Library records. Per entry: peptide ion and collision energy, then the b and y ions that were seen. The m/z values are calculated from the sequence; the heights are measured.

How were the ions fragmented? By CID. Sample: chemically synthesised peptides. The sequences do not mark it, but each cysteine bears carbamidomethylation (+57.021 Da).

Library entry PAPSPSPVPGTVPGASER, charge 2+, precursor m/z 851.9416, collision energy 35
353.182:50 b4
391.194:20 y3
450.235:20 b5
485.751:70 y10(2+)
519.252:30 y5
535.285:10 y11(2+)
537.267:30 b6
583.812:20 y12(2+)
616.305:230 y6
627.328:20 y13(2+)
634.320:20 b7
675.854:280 y14(2+)
715.373:60 y7
719.370:30 y15(2+)
733.388:160 b8
767.897:999 y16(2+)
803.415:160 y17(2+)
816.421:90 y8
830.441:80 b9
873.442:10 y9
970.495:529 y10
988.510:30 b11
1069.564:50 y11
1087.578:120 b12
1166.616:240 y12
1241.652:10 b14
1253.648:30 y13
1312.690:30 b15
1350.701:260 y14
1437.733:30 y15
1528.764:10 b17
1534.786:10 y16

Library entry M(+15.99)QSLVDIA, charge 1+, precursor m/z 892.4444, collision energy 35
276.101:20 b2
363.133:20 b3
476.217:50 b4
575.286:230 b5
617.350:40 y6
690.313:270 b6
745.409:20 y7
803.397:999 b7

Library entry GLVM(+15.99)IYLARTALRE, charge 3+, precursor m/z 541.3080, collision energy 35
171.113:34 b2
270.181:68 b3
373.219:68 y6(2+)
408.738:119 y7(2+)
417.217:102 b4
465.280:271 y8(2+)
488.283:34 y4
517.297:136 b9(2+)
530.301:119 b5
546.812:102 y9(2+)
567.821:17 b10(2+)
589.330:85 y5
603.354:525 y10(2+)
676.871:728 y11(2+)
693.364:85 b6
726.406:999 y12(2+)
737.932:102 b13(2+)
806.448:51 b7
877.485:17 b8

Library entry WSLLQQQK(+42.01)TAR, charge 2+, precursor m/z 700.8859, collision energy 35
246.156:80 y2
274.119:40 b2
347.204:230 y3
387.203:120 b3
451.246:70 y7(2+)
500.287:140 b4
507.788:120 y8(2+)
517.309:320 y4
564.330:400 y9(2+)
607.846:80 y10(2+)
628.345:160 b5
645.368:410 y5
756.404:140 b6
773.426:739 y6
884.462:170 b7
901.485:999 y7
1014.569:480 y8
1054.568:130 b8
1127.653:160 y9
1155.616:50 b9
1214.685:50 y10
1226.653:60 b10

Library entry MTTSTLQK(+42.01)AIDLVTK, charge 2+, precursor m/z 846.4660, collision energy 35
248.160:170 y2
334.143:20 b3
347.229:230 y3
421.175:20 b4
460.313:260 y4
522.223:40 b5
529.316:20 y9(2+)
559.300:30 b10(2+)
575.340:999 y5
585.858:20 y10(2+)
616.813:210 b11(2+)
635.307:160 b6
636.382:40 y11(2+)
673.355:60 b12(2+)
679.898:60 y12(2+)
688.424:539 y6
722.889:30 b13(2+)
730.422:400 y13(2+)
759.461:919 y7
763.365:160 b7
773.413:110 b14(2+)
780.946:110 y14(2+)
929.567:689 y8
933.471:250 b8
1004.508:210 b9
1057.625:929 y9
1117.592:430 b10
1170.709:539 y10
1232.619:270 b11
1271.757:260 y11
1345.703:250 b12
1358.789:160 y12
1444.772:619 b13
1459.837:110 y13
1545.819:150 b14

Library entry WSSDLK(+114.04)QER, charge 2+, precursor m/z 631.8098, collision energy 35
274.119:200 b2
304.162:200 y2
337.683:20 y4(2+)
361.151:20 b3
394.225:100 y5(2+)
416.203:20 b6(2+)
432.220:699 y3
451.738:50 y6(2+)
476.178:170 b4
480.233:10 b7(2+)
495.254:619 y7(2+)
538.770:360 y8(2+)
544.754:90 b8(2+)
589.262:160 b5
674.358:709 y4
787.442:410 y5
831.400:280 b6
902.469:350 y6
959.458:100 b7
989.501:999 y7
1076.533:290 y8
1088.501:200 b8

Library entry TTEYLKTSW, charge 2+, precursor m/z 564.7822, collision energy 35
203.103:426 b2
205.097:323 y1
261.140:15 y4(2+)
292.129:191 y2
332.145:176 b3
368.697:29 b6(2+)
393.177:103 y3
419.221:44 b7(2+)
462.737:250 b8(2+)
463.735:147 y7(2+)
495.209:206 b4
514.258:118 y8(2+)
521.272:588 y4
608.293:191 b5
634.356:397 y5
736.388:103 b6
797.419:588 y6
837.435:132 b7
924.467:470 b8
926.462:999 y7
1027.510:29 y8

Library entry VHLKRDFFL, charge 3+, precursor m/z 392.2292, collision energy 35
132.102:107 y1
175.613:80 b3(2+)
237.135:213 b2
279.170:160 y2
317.711:27 b5(2+)
349.187:53 y5(2+)
350.219:67 b3
375.224:333 b6(2+)
413.235:40 y6(2+)
426.239:67 y3
448.759:107 b7(2+)
469.777:346 y7(2+)
478.314:27 b4
522.293:999 b8(2+)
538.306:346 y8(2+)
541.266:27 y4

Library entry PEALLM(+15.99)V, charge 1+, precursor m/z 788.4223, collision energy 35
227.103:60 b2
265.122:70 y2
298.140:310 b3
378.206:190 y3
411.224:420 b4
491.290:120 y4
524.308:859 b5
562.327:210 y5
671.343:999 b6
691.370:20 y6

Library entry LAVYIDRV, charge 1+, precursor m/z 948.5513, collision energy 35
274.187:410 y2
284.197:60 b3
389.214:40 y3
447.260:230 b4
502.298:50 y4
560.344:140 b5
665.362:140 y5
675.371:90 b6
764.430:90 y6
831.472:999 b7
835.467:70 y7

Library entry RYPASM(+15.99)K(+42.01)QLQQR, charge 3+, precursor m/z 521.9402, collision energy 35
175.119:110 y1
209.116:10 b3(2+)
216.122:30 y3(2+)
272.664:40 y4(2+)
303.178:280 y2
320.172:80 b2
336.693:40 y5(2+)
361.668:40 b6(2+)
421.746:100 y6(2+)
431.236:370 y3
446.721:400 b7(2+)
488.262:130 b4
495.263:220 y7(2+)
510.750:999 b8(2+)
538.779:40 y8(2+)
544.320:360 y4
567.292:749 b9(2+)
574.298:20 y9(2+)
575.294:60 b5
622.824:140 y10(2+)
631.322:420 b10(2+)
672.379:250 y5
695.351:370 b11(2+)
704.356:10 y11(2+)
722.329:80 b6
842.484:80 y6
892.435:20 b7
1020.493:20 b8

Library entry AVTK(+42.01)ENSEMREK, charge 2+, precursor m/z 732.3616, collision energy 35
272.160:90 b3
276.155:30 y2
343.179:10 b6(2+)
432.257:70 y3
442.266:30 b4
451.217:10 b8(2+)
516.737:10 b9(2+)
563.297:230 y4
571.309:50 b5
594.788:30 b10(2+)
596.785:210 y9(2+)
647.309:999 y10(2+)
659.309:30 b11(2+)
685.352:30 b6
692.340:100 y5
696.843:160 y11(2+)
772.384:10 b7
779.372:150 y6
893.415:340 y7
901.426:30 b8
1022.457:300 y8
1032.467:20 b9
1188.568:50 b10
1192.563:80 y9
1293.610:90 y10
1317.610:130 b11

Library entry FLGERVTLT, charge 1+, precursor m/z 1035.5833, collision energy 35
433.266:10 y4
447.224:40 b4
589.367:420 y5
603.325:440 b5
702.393:110 b6
718.409:20 y6
775.431:140 y7
803.441:190 b7
888.515:899 y8
916.525:999 b8

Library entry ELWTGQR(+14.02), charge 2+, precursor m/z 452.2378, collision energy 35
189.135:140 y1
243.134:140 b2
317.193:110 y2
331.174:629 y5(2+)
374.215:999 y3
429.213:90 b3
475.262:839 y4
530.261:80 b4
661.342:470 y5
715.341:10 b6